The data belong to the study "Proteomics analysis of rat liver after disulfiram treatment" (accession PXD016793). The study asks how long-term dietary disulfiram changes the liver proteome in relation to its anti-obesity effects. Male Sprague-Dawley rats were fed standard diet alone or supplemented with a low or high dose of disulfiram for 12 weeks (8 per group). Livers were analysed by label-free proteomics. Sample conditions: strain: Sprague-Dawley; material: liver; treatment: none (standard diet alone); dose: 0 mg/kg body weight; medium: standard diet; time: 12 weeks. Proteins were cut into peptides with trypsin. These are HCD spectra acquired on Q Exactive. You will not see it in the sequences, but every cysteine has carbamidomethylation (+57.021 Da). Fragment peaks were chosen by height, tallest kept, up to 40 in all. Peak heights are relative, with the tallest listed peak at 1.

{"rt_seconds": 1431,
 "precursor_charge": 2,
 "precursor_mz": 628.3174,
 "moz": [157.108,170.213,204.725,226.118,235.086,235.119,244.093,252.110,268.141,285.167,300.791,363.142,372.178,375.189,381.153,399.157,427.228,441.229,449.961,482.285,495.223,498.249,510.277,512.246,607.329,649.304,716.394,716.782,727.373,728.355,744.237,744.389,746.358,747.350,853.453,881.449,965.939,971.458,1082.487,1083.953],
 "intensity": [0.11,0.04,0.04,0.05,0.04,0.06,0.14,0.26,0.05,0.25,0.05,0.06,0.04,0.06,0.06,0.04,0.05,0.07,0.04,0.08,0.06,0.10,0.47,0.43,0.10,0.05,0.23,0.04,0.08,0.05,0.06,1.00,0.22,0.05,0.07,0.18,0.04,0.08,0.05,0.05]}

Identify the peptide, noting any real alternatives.
RQPQPHHNEL
P(correct): 99%

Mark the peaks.
int. QP = 226.118 | int. PH = 235.119 | int. NE = 244.093 | int. HN = 252.110 | b2-NH3 = 268.141 | b2 = 285.167 | int. HNE-H2O = 363.142 | int. PHH = 372.178 | y3 = 375.189 | int. HNE = 381.153 | b7++ = 441.229 | a4 = 482.285 | y4-NH3 = 495.223 | b8++ = 498.249 | b4 = 510.277 | y4 = 512.246 | b5 = 607.329 | y5 = 649.304 | a6 = 716.394 | y6-H2O = 728.355 | b6 = 744.389 | y6 = 746.358 | a7 = 853.453 | b7 = 881.449 | y8 = 971.458 | y9-NH3 = 1082.487

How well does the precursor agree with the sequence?
The calculated m/z equals 628.3182; accordingly, the error equals -1.2 ppm.